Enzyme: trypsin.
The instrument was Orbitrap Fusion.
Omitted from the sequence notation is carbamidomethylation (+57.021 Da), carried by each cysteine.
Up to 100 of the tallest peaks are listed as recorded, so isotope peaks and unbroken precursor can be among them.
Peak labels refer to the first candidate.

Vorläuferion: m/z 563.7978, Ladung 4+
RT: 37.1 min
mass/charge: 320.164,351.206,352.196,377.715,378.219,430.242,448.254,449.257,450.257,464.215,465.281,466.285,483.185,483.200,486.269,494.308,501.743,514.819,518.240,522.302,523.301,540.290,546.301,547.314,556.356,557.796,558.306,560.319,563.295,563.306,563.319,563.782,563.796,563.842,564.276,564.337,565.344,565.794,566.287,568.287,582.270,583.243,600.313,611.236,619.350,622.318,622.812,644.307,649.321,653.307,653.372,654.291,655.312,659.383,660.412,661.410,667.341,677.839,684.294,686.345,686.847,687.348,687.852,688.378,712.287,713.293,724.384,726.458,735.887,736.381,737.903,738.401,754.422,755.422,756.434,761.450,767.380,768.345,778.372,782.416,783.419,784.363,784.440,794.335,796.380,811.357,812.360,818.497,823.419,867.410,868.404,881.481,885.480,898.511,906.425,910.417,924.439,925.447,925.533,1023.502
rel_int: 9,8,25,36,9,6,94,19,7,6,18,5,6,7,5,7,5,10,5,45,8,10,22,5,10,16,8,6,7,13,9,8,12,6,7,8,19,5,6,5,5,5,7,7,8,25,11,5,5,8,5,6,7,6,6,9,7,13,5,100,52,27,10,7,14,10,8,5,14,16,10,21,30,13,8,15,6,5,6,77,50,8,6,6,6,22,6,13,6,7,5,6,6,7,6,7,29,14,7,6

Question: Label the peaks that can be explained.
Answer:
351.206	y3 +FGK
448.254	y4 +P
660.412	y6 +VI
761.450	y7 +T
898.511	y8 +H
557.796	y10^2 +TD
622.318	y11^2 +E
686.345	y13^2 +GA
735.887	y14^2 +V
352.196	b3 +TLH
465.281	b4 +L
522.302	b5 +G
619.350	b6 +P
782.416	b7 +Y
881.481	b8 +V
677.839	b13^2
430.242	y4-H2O
649.321	y12-NH3^2
494.308	a5
754.422	a7
563.796	parent^4
483.185	ETDH internal
449.257	y4 13C
450.257	y4 13C2
466.285	b4 13C
523.301	b5 13C
686.847	y13^2 13C
687.348	y13^2 13C2
687.852	y13^2 13C3
755.422	a7 13C
783.419	b7 13C

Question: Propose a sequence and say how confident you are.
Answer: TLHLGPYVGAETDHTVIPFGK [secure, 99%]

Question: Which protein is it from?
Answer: GAF domain-containing protein (EH230_11360, A0A437UCZ0, Flavobacterium columnare), residues 53 to 73 (shared; other genes: 5).

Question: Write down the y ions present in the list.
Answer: y3, y4, y6, y7, y8, y10, y11, y13 and y14.

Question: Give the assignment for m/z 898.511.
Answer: m/z: 898.511 | Ion: y8 | Description: the last 8 residues (HTVIPFGK), charge 1+